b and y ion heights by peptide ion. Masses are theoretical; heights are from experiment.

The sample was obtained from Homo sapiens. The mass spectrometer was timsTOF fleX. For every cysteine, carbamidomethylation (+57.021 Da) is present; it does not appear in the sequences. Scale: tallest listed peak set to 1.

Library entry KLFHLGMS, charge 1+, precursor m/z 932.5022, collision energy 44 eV
827.460|0.412 b7
691.323|0.722 y6
639.398|0.619 b5
544.255|0.557 y5
526.314|0.526 b4
389.255|1.000 b3

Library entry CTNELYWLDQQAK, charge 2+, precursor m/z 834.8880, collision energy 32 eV
1522.663|0.088 b12
1451.626|0.794 b11
1323.567|0.235 b10
1293.647|0.520 y10
1164.605|0.284 y9
1080.482|0.402 b8
1051.521|0.520 y8
967.398|0.225 b7
888.457|0.814 y7
781.319|1.000 b6
702.378|0.480 y6
618.255|0.892 b5
589.294|0.853 y5
505.171|0.598 b4
474.267|0.510 y4
376.129|0.853 b3

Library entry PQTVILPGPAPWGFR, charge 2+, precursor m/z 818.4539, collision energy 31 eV
1410.789|0.052 y13
1309.742|0.286 y12
1210.673|0.043 y11
1097.589|0.695 y10
984.505|0.724 y9
887.452|0.095 y8
830.431|0.381 y7
749.456|0.143 b7
662.341|0.129 y5
652.403|1.000 b6
539.319|0.824 b5
426.235|0.324 b4
379.209|0.586 y3
327.166|0.414 b3
322.187|0.286 y2
226.119|0.609 b2

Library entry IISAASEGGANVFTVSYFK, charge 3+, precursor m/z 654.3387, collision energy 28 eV
1318.664|0.329 b14
1104.572|0.124 y9
1070.548|0.360 b12
971.479|0.373 b11
891.461|0.273 y7
867.920|0.286 y17 2+
857.436|0.286 b10
788.886|0.553 y15 2+
786.399|0.255 b9
753.367|0.534 y14 2+
744.393|0.230 y6
672.356|0.497 b7
643.345|0.584 y5
544.277|0.286 y4
543.314|0.795 b6
495.768|1.000 y8 2+
457.245|0.696 y3
314.207|0.541 b3